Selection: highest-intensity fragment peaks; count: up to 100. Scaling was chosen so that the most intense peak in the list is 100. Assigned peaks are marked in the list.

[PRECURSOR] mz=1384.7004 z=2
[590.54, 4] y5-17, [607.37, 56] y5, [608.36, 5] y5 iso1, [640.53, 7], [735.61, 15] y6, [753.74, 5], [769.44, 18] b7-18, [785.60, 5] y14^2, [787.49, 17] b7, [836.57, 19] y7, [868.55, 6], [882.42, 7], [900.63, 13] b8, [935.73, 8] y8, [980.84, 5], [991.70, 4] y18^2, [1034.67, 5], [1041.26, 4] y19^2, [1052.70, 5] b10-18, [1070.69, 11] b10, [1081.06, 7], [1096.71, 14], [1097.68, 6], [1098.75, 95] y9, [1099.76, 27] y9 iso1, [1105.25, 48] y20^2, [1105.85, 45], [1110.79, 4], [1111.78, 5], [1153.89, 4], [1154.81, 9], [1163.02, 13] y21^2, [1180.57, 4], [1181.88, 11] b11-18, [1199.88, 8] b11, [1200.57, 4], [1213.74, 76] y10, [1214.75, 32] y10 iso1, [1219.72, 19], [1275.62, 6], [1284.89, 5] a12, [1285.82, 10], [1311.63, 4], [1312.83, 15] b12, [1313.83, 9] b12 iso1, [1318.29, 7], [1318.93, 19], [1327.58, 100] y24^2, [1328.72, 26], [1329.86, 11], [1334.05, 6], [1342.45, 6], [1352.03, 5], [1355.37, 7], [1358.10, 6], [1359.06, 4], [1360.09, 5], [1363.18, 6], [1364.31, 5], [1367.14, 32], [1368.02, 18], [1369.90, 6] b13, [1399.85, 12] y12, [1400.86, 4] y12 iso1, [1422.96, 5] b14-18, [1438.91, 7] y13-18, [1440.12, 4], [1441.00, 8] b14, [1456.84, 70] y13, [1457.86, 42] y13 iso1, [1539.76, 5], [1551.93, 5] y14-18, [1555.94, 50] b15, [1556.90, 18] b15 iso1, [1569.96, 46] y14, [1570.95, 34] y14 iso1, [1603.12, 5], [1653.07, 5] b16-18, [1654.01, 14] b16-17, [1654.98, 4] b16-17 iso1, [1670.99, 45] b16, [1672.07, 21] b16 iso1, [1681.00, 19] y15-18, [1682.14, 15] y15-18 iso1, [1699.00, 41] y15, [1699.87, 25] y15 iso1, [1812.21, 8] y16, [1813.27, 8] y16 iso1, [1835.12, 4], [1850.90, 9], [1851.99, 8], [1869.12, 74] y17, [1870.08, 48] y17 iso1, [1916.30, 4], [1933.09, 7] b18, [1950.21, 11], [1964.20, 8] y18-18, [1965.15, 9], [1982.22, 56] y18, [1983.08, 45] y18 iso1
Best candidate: DSEIDKVLGLELGADDYVTKPFSTR
Est. probability: 99%
Modified residues: none | Elemental formula: C122H194N30O43 | Calculated monoisotopic mass: 2767.3916 Da | Error: -1.9 ppm | Matched intensity: 77% | Bond coverage: 18 of 24 | Organism: Staphylococcus aureus | Residues whose order the peaks leave open: S2-I4, P21-R25

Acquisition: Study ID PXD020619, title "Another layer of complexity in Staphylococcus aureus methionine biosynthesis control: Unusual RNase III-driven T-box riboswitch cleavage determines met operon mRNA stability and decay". The sample under study is from Staphylococcus aureus subsp. aureus str. Newman. Sample conditions: strain: Newman; material: cells; medium: chemically defined medium without methionine; treatment: methionine addition after methionine deprivation; dose: 10 mM methionine; time: 60 min after methionine addition; method: Orbitrap Elite, label-free. The proteins had been digested by trypsin. Fragmentation was done with CID. MS2 resolution: low (0.5 m/z tolerance).